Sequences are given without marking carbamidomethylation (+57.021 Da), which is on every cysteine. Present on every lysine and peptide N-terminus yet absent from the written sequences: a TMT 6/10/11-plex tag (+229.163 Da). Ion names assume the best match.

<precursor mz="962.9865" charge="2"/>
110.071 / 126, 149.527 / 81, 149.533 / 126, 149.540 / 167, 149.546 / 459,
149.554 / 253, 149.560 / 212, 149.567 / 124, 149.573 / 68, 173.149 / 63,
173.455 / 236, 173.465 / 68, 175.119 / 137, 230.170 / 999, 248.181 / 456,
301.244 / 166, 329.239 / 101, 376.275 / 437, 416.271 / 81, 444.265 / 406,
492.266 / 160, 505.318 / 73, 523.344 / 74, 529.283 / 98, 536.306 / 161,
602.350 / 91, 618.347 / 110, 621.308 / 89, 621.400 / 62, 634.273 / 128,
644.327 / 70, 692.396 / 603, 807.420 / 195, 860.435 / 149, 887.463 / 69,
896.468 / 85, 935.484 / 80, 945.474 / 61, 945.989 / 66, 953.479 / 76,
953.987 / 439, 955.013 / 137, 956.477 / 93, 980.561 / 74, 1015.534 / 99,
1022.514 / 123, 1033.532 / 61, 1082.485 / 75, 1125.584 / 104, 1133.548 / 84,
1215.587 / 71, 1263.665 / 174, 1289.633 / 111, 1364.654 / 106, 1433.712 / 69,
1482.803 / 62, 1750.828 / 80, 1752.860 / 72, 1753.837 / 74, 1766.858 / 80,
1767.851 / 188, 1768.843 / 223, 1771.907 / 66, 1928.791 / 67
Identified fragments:
376.28  y1 +K
523.34  y2 +F
1015.53  y7
1433.71  y11
492.27  b2 +FD
621.31  b3 +E
644.33  y10-17^2
953.99  precursor-18^2
230.17  tag ion
First choice: FDESTTGSNFSFK 90%
Chemical formula: C81[13C]8H131N17[15N]2O28
Cleavages seen: 5 of 12
Precursor neutral mass: 1923.958 Da
Order not shown by the fragments: F1-D2, S4-T6, G7-S11

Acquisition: The sample was sourced from Homo sapiens. Recorded for this sample: material: sperm from semen; clinical group: normal. The proteins underwent trypsin digestion. The spectra come from Orbitrap Fusion, and fragmentation was by HCD.